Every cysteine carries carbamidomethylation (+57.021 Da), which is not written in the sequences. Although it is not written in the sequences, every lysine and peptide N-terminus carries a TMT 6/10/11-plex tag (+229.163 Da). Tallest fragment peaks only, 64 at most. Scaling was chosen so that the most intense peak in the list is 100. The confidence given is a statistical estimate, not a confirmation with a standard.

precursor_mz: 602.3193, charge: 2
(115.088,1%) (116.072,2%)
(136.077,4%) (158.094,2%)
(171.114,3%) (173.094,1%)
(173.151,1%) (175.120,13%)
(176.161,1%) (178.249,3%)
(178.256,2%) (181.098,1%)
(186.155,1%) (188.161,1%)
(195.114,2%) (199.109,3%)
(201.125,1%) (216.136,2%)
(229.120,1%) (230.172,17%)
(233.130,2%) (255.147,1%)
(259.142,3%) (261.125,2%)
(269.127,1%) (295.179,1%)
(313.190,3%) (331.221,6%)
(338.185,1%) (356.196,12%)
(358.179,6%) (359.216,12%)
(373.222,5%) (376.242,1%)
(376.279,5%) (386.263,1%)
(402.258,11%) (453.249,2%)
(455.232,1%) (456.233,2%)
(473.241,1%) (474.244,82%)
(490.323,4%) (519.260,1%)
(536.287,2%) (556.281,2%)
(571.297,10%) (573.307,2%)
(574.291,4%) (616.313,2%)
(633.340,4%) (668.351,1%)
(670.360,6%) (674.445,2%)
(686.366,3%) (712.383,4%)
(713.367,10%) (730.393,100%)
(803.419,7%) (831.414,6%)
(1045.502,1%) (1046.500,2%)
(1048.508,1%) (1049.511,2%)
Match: EDPPYPTR - 0.99
Modifications: only the fixed ones
Monoisotopic mass: 1202.6134 Da
Intensity explained: 81%
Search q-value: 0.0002
Protein: Uncharacterized protein (Dhaf_0623, B8FV43)
Location: 37-44
Protein's organism: Desulfitobacterium hafniense
Precursor neutral mass: 1202.624 Da
Peak assignments: 136.077: Imm-Y | 158.094: y1-NH3 | 171.114: internal PT-CO | 175.120: y1 | 181.098: internal PT-H2O | 195.114: internal PP | 199.109: internal PT | 230.172: cleaved tag | 233.130: internal PY-CO | 259.142: y2-NH3 | 261.125: internal PY | 331.221: a1 | 356.196: y3-NH3 | 358.179: internal PPY | 359.216: b1 | 373.222: y3 | 455.232: internal PPYP | 456.233: b2-H2O | 474.244: b2 | 519.260: y4-NH3 | 536.287: y4 | 556.281: internal PPYPT | 571.297: b3 | 616.313: y5-NH3 | 633.340: y5 | 668.351: b4 | 712.383: y6-H2O | 713.367: y6-NH3 | 730.393: y6 | 803.419: a5 | 831.414: b5

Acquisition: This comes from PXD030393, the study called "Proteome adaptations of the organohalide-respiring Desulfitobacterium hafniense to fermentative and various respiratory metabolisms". Sample organism: Desulfitobacterium hafniense DCB-2. Cell pellets sonicated, SDS-solubilised, FASP digestion with Lys-C/trypsin, TMT10plex labelling, pooled, OFF-Gel fractionation into 12 fractions; nano RP C18 LC on Orbitrap Fusion Lumos, top-speed DDA with HCD. Proteins were cut into peptides with trypsin. Spectra from Orbitrap Fusion Lumos, fragmentation method HCD.